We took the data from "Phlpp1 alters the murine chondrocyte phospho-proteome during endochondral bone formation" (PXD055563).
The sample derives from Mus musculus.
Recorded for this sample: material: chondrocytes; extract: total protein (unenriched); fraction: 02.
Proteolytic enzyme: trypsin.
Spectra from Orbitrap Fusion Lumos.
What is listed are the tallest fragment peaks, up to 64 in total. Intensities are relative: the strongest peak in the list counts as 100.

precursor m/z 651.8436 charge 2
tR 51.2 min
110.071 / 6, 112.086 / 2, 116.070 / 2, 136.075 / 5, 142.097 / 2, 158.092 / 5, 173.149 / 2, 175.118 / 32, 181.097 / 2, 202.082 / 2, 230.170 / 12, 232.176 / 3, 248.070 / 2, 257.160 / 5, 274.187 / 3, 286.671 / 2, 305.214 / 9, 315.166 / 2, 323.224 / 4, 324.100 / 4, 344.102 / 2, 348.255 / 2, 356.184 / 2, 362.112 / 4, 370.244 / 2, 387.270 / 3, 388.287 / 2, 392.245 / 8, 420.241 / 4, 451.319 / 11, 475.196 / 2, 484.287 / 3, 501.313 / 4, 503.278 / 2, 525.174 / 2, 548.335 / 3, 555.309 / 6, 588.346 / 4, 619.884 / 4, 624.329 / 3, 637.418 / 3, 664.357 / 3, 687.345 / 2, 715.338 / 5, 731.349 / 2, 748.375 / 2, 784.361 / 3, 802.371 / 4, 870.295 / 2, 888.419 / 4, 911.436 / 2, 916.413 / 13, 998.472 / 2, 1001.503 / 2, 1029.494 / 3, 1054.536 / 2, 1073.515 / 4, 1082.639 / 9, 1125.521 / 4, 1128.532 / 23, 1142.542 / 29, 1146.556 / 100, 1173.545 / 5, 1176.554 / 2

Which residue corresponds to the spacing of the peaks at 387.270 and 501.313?
The separation is 114.043, consistent with asparagine (N) at residue mass 114.043.

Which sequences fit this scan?
[TMTpro]-SYC[Carbamidomethyl]SNLVR
Match confidence: 99%

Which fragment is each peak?
y1 (175.12) | y2 (274.19) | y3 (387.27) | y4 (501.31) | y5 (588.35) | y6 (748.38) | y7 (911.44) | b1 (392.25) | b2 (555.31) | b3 (715.34) | b4 (802.37) | b5 (916.41) | b6 (1029.49) | y1-NH3 (158.09) | y2-NH3 (257.16) | y3-NH3 (370.24) | y4-NH3 (484.29) | y6-NH3 (731.35) | b4-H2O (784.36) | a3 (687.35) | a5 (888.42) | a6 (1001.50) | internal SNL (315.17) | internal C[Carbamidomethyl]SN-H2O (344.10) | internal C[Carbamidomethyl]SN (362.11) | internal C[Carbamidomethyl]SNL (475.20) | internal YC[Carbamidomethyl]SN (525.17) | imm(R-NH3) (112.09) | imm(Y) (136.08) | intact tag (305.21)

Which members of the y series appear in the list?
y1, y2, y3, y4, y5, y6 and y7.

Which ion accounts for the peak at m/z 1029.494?
For m/z 1029.494, the assignment is b6: the first 6 residues (SYCSNL), charge 1+.

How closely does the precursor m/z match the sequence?
The theoretical m/z is 651.8434, which gives an error of +0.3 ppm.

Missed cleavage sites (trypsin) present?
Missed cleavages: none.